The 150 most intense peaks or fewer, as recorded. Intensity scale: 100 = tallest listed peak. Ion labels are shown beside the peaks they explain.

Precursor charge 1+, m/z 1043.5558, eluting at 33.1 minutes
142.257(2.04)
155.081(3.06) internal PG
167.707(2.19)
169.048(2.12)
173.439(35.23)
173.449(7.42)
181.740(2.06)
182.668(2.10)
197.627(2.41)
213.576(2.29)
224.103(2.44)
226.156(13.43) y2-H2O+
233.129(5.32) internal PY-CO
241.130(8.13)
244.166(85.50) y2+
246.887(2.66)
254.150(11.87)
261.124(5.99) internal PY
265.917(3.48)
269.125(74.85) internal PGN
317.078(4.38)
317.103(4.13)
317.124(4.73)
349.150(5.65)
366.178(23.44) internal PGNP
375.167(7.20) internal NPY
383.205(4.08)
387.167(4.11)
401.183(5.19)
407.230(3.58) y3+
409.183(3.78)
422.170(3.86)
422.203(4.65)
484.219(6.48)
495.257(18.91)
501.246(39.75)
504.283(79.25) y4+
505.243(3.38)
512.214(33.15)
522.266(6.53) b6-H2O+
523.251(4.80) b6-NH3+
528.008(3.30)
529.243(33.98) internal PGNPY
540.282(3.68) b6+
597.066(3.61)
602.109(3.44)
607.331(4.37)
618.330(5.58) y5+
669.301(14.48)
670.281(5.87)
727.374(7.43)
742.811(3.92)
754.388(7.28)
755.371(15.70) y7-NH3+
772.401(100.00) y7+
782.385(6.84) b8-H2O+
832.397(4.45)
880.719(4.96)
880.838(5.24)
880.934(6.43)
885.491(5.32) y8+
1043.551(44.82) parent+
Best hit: GTIPGNPYPK
Match probability: 99%
Modifications: none
Molecular formula: C48H74N12O14
Calculated monoisotopic mass: 1042.5447 Da
Precursor error: +3.6 ppm
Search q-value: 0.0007
Source protein: Proline and serine-rich protein 1 (PROSER1, Q86XN7)
Residues the ladder does not order: G1-T2, P4-G5, P9-K10

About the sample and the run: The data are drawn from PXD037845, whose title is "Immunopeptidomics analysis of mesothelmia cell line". Biological source: Homo sapiens. Protease treatment was omitted before the peptides were measured. The experiment used Orbitrap Fusion as its mass spectrometer.